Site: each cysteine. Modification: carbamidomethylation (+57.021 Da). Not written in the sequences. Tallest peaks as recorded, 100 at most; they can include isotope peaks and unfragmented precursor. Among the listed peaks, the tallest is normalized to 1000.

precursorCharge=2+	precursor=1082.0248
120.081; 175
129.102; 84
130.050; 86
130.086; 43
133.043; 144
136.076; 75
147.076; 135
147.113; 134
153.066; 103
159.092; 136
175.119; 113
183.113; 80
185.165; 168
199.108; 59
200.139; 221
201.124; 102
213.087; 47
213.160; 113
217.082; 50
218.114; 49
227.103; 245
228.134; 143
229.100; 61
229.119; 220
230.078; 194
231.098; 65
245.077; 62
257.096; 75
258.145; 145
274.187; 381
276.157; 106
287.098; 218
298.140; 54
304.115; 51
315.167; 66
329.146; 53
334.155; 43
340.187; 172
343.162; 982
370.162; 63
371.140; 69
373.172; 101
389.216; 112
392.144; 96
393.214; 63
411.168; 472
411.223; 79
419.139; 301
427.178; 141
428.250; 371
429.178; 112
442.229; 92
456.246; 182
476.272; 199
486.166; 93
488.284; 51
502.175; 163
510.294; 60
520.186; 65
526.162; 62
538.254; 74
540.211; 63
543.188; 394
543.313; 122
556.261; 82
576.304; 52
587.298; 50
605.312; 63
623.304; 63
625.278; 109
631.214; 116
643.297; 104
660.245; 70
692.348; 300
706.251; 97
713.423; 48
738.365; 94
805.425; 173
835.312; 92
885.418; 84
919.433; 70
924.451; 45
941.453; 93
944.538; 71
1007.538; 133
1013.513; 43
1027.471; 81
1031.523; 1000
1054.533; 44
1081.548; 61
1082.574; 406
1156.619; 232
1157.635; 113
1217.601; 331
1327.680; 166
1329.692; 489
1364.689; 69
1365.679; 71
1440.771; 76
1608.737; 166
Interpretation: LDNIVDEFWPEISESIEK
Confidence: 0.99
Mods: none | Formula: C98H147N21O34 | Theoretical neutral mass: 2162.0419 Da | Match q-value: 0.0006 | Protein match: 26S proteasome non-ATPase regulatory subunit 1 (LOC118267453, A0A2H1W0Q6) | Residues: 28-45 | Organism: Spodoptera frugiperda | Measured neutral mass: 2162.035 Da
Assignments:
immonium F 120.081
y1-H2O 129.102
y1-NH3 130.086
y1 147.113
immonium W 159.092
a2 201.124
b2 229.119
y2-H2O 258.145
y2 276.157
int(SES) 304.115
a3 315.167
int(PEI) 340.187
b3 343.162
int(DEF) 392.144
a4 428.250
int(DNIV) 442.229
b4 456.246
y4 476.272
int(PEISE) 556.261
y5-H2O 587.298
y5 605.312
int(PEISES) 643.297
y6 692.348
y12-H2O 2+ 738.365
y7 805.425
y9-H2O 1013.513
y9 1031.523
y10 1217.601
y11 1364.689
y13 1608.737

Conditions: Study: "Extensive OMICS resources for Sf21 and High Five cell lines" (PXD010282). The study covers Spodoptera frugiperda and Trichoplusia ni. Experimental condition: strain: Sf21; material: cells; extract: tryptic peptides, high pH reversed-phase prefractionated; method: MaxQuant Andromeda peak list, HCD FTMS. Protease used: trypsin. Charge deconvolution was applied to those fragments whose charge was readable.